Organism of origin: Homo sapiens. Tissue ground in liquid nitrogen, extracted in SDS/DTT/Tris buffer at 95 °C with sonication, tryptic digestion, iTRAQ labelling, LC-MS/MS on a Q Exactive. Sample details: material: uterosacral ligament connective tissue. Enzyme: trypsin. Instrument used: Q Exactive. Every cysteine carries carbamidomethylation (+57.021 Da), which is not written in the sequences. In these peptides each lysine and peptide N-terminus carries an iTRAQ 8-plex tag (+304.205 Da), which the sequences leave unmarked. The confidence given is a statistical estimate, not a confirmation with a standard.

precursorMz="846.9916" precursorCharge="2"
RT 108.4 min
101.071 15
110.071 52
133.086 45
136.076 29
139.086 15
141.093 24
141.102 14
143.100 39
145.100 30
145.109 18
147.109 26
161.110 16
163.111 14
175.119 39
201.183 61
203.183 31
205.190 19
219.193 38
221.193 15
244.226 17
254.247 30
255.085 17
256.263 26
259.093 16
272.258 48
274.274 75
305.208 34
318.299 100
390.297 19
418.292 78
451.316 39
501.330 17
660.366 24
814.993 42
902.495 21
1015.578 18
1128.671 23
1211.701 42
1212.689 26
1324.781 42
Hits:
1) LM[+15.9949]LLLEVISGER [near certain]
Modified residues: oxidation on M2
Calculated monoisotopic mass: 1691.9798 Da
Backbone bonds with an ion: 6 of 11
Neutral mass: 1691.969 Da
Assigned peaks:
| m/z | ion |
|---|---|
| 175.12 | y1 +R |
| 660.37 | y6 |
| 902.50 | y8 +LE |
| 1015.58 | y9 +L |
| 1128.67 | y10 +L |
| 418.29 | b1 +L |
| 1211.70 | y11-CH4SO |
| 501.33 | b2-CH4SO |
| 390.30 | a1 |
| 814.99 | p-CH4SO++ |